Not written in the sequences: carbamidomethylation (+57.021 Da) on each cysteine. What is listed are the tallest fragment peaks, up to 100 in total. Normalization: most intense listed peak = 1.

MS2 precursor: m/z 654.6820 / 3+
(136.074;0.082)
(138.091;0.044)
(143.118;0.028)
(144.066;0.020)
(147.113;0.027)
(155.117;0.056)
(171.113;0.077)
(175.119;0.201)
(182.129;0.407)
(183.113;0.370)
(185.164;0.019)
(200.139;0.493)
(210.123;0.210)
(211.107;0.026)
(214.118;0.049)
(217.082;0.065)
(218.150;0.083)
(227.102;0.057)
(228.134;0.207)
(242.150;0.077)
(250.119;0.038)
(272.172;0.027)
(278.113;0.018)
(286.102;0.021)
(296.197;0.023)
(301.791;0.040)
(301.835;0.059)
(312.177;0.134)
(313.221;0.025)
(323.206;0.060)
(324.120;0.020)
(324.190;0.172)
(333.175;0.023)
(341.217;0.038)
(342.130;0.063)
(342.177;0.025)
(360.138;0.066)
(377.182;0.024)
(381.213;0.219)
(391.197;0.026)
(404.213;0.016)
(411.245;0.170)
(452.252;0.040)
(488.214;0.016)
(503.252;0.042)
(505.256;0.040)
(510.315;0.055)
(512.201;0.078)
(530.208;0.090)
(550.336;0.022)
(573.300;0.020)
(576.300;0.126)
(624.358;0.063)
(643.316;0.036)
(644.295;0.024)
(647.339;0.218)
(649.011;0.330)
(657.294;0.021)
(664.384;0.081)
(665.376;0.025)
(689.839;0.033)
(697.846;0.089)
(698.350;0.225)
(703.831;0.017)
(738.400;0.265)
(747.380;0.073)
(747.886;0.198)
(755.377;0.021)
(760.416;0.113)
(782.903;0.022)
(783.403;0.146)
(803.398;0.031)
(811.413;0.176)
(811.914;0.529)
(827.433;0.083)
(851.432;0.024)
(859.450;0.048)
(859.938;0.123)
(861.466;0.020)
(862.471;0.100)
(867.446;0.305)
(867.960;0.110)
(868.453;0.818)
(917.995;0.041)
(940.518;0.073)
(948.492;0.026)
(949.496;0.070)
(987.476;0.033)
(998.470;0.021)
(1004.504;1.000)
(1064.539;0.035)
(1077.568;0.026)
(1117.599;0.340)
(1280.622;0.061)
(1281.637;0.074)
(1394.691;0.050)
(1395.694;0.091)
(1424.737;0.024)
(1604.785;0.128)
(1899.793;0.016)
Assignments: 175.12 [y1 +R] | 312.18 [y2 +H] | 411.25 [y3 +V] | 510.32 [y4 +V] | 624.36 [y5 +N] | 738.40 [y6 +N] | 867.45 [y7 +E] | 1004.50 [y8 +H] | 1117.60 [y9 +L] | 1394.69 [y11 +NY] | 697.85 [y11^2] | 747.38 [y12^2 +V] | 782.90 [y13^2 +A] | 811.41 [y14^2 +G] | 867.96 [y15^2 +L] | 228.13 [b2 +QV] | 341.22 [b3 +L] | 987.48 [y8-NH3] | 1604.79 [y14-NH3] | 859.45 [y15-NH3^2] | 210.12 [b2-H2O] | 211.11 [b2-NH3] | 323.21 [b3-H2O] | 324.19 [b3-NH3] | 381.21 [b4-NH3] | 452.25 [b5-NH3] | 550.34 [b6-H2O] | 664.38 [b7-H2O] | 827.43 [b8-H2O] | 940.52 [b9-H2O] | 200.14 [a2] | 313.22 [a3] | 649.01 [precursor-NH3^3] | 143.12 [LG-CO internal] | 171.11 [LG internal] | 214.12 [VN internal] | 242.15 [LGA internal] | 250.12 [NY-CO internal] | 278.11 [NY internal] | 342.18 [GAVN internal] | 377.18 [VNY internal] | 391.20 [NYL internal] | 136.07 [immonium Y]
Top candidate: QVLGAVNYLHENNVVHR
Confidence: 0.99
PTMs: none | Molecular formula: C86H136N28O25 | Share of listed intensity explained: 53% | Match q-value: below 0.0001 | Taxon: Sordaria macrospora | Precursor neutral mass: 1961.024 Da

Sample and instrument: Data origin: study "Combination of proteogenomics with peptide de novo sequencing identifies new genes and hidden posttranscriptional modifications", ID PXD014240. Sample origin: Sordaria macrospora. Sample details: strain: R19027 (wild type); genotype: wild type; genome: PRJNA391581; material: mycelium; time: 7 days; medium: BMM liquid medium; method: trypsin digestion, pH 8. Enzyme used for proteolysis: trypsin.